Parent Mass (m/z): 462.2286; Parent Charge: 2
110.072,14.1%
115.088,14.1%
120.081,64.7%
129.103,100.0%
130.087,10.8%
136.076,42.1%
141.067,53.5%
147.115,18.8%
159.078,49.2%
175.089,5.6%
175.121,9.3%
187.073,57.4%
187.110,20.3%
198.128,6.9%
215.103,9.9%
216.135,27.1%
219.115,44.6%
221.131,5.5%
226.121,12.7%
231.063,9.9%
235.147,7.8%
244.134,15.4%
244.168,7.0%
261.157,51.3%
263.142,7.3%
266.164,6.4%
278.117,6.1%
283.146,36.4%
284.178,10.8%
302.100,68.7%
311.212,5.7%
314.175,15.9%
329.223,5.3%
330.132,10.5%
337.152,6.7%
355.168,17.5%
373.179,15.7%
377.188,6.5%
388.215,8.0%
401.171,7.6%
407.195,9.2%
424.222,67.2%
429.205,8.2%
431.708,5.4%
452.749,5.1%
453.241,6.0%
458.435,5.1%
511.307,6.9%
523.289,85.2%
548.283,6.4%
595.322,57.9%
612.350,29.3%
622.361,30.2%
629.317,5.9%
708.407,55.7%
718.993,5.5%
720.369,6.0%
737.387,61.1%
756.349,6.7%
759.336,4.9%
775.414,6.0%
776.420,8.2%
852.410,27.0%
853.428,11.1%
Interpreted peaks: y1-H2O (129.103); y1-NH3 (130.087); immonium Y (136.076); y1 (147.115); a2 (159.078); b2 (187.073); internal DV-CO (187.110); internal DV (215.103); internal DD (231.063); internal VY-CO (235.147); y2-NH3 (244.134); y2 (261.157); internal VY (263.142); internal YN (278.117); b3 (302.100); internal DVV (314.175); internal DDV (330.132); internal VYN (377.188); b4 (401.171); y3-NH3 (407.195); y3 (424.222); y4 (523.289); y5 (622.361); y6-NH3 (720.369); y6 (737.387); b7-H2O (759.336); y7 (852.410)
Candidates:
* ADDVVYNK	high, 99%
PTMs: none | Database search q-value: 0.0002 | Protein match: DUF86 domain-containing protein (DEACI_1709, A0A8S0Y3Z9) | Protein positions: 2-9 | Measured neutral mass: 922.443 Da | Order not fixed by the main ion series: none

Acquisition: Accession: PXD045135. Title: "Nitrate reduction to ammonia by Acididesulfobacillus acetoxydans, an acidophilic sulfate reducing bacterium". Species sampled: Acididesulfobacillus acetoxydans. Digestion enzyme: trypsin. Note that the data were acquired on Orbitrap Exploris 480 with HCD fragmentation.